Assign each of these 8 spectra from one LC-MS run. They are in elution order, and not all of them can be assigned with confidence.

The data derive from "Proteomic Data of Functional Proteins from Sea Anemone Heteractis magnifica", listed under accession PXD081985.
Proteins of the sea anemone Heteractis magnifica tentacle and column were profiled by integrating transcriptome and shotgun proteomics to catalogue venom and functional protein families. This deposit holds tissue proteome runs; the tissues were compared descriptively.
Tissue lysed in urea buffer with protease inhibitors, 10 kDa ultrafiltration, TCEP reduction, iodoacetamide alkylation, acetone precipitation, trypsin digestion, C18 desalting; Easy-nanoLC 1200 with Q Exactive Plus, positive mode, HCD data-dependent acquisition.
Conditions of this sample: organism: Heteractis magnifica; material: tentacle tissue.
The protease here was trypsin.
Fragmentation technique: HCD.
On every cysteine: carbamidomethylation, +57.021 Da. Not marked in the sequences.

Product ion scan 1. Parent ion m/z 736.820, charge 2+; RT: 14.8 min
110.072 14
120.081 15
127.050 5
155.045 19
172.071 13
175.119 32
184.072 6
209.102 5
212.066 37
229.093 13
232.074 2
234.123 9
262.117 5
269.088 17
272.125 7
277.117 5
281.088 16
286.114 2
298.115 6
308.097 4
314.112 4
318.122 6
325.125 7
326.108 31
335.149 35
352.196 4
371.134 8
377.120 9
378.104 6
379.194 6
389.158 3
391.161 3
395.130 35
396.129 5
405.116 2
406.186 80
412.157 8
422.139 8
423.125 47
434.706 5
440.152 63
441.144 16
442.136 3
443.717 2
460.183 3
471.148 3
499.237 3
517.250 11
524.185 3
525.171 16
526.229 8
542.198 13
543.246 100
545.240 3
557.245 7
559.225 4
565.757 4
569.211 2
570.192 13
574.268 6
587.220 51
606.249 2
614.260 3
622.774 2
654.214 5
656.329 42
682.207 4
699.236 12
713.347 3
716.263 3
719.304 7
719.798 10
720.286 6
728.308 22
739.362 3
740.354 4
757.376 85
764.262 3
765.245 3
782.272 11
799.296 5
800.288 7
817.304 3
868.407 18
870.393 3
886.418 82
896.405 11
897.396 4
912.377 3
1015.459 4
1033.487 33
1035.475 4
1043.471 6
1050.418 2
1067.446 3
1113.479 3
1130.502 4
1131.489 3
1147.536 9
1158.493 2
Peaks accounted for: no ion series assigned
Peptide call: unknown
Observed mass: 1471.625 Da

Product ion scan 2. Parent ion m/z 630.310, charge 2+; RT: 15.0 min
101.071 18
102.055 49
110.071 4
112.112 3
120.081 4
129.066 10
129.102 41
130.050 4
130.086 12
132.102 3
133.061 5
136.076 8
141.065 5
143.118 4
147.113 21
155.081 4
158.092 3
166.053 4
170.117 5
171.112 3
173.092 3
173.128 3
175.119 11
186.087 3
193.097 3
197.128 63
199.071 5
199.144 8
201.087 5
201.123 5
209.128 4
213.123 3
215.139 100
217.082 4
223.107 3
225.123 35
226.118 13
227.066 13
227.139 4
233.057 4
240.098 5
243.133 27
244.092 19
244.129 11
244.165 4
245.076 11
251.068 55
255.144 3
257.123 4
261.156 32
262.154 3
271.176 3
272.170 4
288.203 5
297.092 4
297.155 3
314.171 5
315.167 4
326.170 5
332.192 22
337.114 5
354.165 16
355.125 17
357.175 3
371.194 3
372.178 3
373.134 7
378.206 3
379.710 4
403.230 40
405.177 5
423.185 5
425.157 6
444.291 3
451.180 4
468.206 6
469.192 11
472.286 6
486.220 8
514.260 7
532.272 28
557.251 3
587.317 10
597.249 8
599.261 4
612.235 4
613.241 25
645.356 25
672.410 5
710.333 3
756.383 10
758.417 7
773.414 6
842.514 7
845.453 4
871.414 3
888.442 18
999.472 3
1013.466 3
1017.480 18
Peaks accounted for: no ion series assigned
Peptide call: unidentified
Observed mass: 1258.605 Da

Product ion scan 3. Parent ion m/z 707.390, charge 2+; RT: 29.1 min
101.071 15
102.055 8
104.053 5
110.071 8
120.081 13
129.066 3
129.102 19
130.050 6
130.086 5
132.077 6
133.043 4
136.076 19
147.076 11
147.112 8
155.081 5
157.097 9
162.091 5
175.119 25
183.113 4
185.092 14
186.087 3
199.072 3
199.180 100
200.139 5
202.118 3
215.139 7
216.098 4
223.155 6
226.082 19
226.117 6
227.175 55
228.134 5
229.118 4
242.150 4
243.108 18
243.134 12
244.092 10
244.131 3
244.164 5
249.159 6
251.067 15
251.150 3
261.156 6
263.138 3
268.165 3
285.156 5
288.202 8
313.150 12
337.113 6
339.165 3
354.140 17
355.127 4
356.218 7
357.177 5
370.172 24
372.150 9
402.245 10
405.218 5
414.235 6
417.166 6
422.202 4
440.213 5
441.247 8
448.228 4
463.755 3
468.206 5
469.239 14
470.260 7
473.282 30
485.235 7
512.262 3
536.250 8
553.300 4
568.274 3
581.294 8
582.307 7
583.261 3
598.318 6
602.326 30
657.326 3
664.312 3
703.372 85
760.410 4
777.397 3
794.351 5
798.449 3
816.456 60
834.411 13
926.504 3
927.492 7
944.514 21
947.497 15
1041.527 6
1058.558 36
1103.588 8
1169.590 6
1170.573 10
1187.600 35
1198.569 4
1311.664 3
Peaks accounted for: no ion series assigned
Peptide call: no reliable match
Observed mass: 1412.765 Da

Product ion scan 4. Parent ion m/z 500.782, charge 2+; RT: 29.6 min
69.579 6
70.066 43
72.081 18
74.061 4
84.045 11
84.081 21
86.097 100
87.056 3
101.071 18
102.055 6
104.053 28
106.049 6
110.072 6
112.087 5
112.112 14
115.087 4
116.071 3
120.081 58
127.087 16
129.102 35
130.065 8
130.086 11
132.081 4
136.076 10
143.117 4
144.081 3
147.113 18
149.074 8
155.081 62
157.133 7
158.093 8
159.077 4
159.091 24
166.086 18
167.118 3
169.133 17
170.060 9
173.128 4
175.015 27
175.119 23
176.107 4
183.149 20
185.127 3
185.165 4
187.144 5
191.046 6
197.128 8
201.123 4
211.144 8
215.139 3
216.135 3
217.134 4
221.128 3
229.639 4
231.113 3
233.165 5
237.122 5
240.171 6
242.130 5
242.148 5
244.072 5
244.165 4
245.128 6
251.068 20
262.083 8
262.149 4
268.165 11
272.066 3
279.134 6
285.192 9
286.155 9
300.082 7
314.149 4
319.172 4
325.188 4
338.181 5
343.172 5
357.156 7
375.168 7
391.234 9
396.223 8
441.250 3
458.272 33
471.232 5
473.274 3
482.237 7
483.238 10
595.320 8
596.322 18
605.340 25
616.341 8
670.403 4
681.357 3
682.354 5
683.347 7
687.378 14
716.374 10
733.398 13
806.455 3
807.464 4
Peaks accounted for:
y1 +R: 175.119
y2 +S: 262.149
y4 +PV: 458.272
y4++: 229.639
y5 +F: 605.340
y6 +Q: 733.398
b2 +[Delta:H(2)C(2)]-AG: 155.081
b3 +L: 268.165
b4 +Q: 396.223
y1-NH3: 158.093
y4-NH3: 441.250
y4-NH3++: 221.128
y6-NH3: 716.374
a2: 127.087
a3: 240.171
internal PV-CO: 169.133
internal PV: 197.128
internal FP-CO: 217.134
internal LQ: 242.148
internal FP: 245.128
Imm-P: 70.066
Imm-V: 72.081
Imm-Q-NH3: 84.045
Imm-L/I: 86.097
Imm-Q: 101.071
Imm-R-NH3: 112.087
Imm-F: 120.081
Peptide call: [Delta:H(2)C(2)]-AGLQFPVSR, probability 85%
Monoisotopic mass: 999.5502 Da; Intensity explained: 47%; Observed mass: 999.549 Da; Residues the ladder does not order: A1-G2, P6-V7

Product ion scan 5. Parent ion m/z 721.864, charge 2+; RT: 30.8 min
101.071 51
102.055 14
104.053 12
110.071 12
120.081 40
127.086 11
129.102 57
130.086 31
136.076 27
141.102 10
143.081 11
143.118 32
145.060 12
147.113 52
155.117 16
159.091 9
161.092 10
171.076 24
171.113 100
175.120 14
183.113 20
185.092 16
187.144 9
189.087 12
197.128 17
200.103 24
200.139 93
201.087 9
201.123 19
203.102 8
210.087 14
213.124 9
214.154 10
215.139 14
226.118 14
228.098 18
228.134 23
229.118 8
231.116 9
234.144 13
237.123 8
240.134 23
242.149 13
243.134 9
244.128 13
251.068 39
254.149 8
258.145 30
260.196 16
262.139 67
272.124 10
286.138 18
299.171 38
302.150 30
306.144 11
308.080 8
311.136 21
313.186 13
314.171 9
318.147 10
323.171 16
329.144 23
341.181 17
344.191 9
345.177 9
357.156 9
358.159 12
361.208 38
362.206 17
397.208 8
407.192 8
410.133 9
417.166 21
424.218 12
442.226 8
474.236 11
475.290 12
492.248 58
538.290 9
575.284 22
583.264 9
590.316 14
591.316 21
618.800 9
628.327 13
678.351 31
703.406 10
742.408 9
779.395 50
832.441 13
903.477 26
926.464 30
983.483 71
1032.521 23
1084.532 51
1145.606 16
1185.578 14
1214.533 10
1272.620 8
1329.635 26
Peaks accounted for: no ion series assigned
Peptide call: no confident match
Observed mass: 1441.713 Da

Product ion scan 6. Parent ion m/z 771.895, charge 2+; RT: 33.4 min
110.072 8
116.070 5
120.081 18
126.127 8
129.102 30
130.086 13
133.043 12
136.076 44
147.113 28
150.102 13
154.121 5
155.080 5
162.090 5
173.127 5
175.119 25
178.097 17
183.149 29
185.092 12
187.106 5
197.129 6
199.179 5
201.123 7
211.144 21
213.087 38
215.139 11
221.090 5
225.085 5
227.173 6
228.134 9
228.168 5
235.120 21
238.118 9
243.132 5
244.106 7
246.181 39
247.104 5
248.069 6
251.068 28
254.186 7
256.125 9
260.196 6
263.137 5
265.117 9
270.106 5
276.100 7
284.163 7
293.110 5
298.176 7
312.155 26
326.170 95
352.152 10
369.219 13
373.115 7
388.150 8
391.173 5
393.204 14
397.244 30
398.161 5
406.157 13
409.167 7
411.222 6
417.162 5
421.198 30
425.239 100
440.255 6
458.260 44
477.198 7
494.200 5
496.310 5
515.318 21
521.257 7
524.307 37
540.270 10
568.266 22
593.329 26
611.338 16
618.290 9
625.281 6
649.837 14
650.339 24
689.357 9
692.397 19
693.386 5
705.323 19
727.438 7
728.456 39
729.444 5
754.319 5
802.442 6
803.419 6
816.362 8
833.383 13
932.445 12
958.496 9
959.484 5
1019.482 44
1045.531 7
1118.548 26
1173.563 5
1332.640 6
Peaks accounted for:
y1 +K: 147.113
y2 +V: 246.181
y4 +PD: 458.260
y5 +C: 618.290
y6 +S: 705.323
y7 +Q: 833.383
y8 +V: 932.445
y9 +S: 1019.482
y10 +V: 1118.548
b2 +[Delta:H(2)C(2)]-LG: 197.129
b3 +D: 312.155
b4 +I: 425.239
b5 +V: 524.307
b6 +S: 611.338
y1-H2O: 129.102
y1-NH3: 130.086
y2-H2O: 228.168
y4-H2O: 440.255
y7-NH3: 816.362
b6-H2O: 593.329
b7-H2O: 692.397
a3: 284.163
a4: 397.244
a5: 496.310
internal CPD: 373.115
Imm-C(cam): 133.043
Peptide call: [Delta:H(2)C(2)]-LGDIVSVQSCPDVK, probability 90%
Monoisotopic mass: 1541.7759 Da; Intensity explained: 40%; Observed mass: 1541.775 Da; Residues the ladder does not order: L1-G2, P11-D12

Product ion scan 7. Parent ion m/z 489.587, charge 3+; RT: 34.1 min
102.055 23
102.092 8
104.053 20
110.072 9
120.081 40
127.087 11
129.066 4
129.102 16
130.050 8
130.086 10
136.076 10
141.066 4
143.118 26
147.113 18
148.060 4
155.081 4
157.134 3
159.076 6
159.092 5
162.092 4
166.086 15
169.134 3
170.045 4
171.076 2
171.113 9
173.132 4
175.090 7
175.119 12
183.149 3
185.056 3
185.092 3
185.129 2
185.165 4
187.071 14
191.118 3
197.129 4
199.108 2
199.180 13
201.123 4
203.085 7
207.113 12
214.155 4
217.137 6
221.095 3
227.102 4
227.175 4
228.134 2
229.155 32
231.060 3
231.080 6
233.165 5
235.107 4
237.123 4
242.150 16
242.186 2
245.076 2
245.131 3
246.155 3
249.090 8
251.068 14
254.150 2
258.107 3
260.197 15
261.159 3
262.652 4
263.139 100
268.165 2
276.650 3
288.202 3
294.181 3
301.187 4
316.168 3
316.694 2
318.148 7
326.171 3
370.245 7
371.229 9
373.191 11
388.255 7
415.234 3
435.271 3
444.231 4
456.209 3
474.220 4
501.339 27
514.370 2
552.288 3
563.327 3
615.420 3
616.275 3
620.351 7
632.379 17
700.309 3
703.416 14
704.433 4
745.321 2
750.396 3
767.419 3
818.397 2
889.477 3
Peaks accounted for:
y1 +K: 147.113
y2 +I: 260.197
y3 +Q: 388.255
y4 +L: 501.339
y5 +M: 632.379
y5++: 316.694
y6 +A: 703.416
y8 +GE: 889.477
b2 +GI: 171.113
b3 +M[Oxidation]: 318.148
y1-H2O: 129.102
y1-NH3: 130.086
y2-H2O: 242.186
y3-H2O: 370.245
y3-NH3: 371.229
b3-CH4SO: 254.150
b7-H2O: 616.275
b8-H2O: 745.321
a2: 143.118
internal AGE: 258.107
internal AML: 316.168
internal MLQ: 373.191
Imm-E: 102.055
Imm-M: 104.053
Peptide call: GIM[Oxidation]TSAGEAMLQIK as its M+1 isotope, probability 99%
Monoisotopic mass: 1464.7316 Da; Intensity explained: 32%; Observed mass: 1465.739 Da (M+1 peak); Residues the ladder does not order: G1-I2, T4-A6, G7-E8

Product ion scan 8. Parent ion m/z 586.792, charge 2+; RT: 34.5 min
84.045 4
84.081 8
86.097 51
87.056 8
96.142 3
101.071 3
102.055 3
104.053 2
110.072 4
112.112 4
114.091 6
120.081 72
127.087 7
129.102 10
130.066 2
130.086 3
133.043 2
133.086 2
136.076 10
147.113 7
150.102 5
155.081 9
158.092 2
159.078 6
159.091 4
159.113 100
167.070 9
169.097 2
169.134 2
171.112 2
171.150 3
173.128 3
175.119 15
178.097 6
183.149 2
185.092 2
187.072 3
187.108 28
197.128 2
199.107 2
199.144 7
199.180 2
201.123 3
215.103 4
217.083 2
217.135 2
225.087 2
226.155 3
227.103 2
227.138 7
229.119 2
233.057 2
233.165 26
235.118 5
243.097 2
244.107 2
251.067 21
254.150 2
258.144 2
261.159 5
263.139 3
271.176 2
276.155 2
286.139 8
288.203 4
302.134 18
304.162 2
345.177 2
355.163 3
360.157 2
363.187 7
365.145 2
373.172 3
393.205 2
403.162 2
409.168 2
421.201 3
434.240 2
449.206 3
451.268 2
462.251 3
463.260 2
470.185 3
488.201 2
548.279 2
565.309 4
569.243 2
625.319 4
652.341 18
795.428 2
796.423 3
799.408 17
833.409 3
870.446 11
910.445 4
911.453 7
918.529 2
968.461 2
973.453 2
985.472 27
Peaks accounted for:
y1 +R: 175.119
y7: 799.408
y8 +A: 870.446
y9 +D: 985.472
b2 +SV: 187.108
b3 +D: 302.134
b4 +A: 373.172
b5 +D: 488.201
y1-NH3: 158.092
b2-H2O: 169.097
b4-H2O: 355.163
b5-H2O: 470.185
a2: 159.113
a4: 345.177
internal GT: 159.078
internal DA: 187.072
internal VD: 215.103
internal VDA: 286.139
Imm-L/I: 86.097
Imm-H: 110.072
Peptide call: SVDADHGTITR as its M+1 isotope, probability 95%
Monoisotopic mass: 1170.5629 Da; Intensity explained: 44%; Observed mass: 1171.569 Da (M+1 peak); Residues the ladder does not order: S1-V2, H6-T10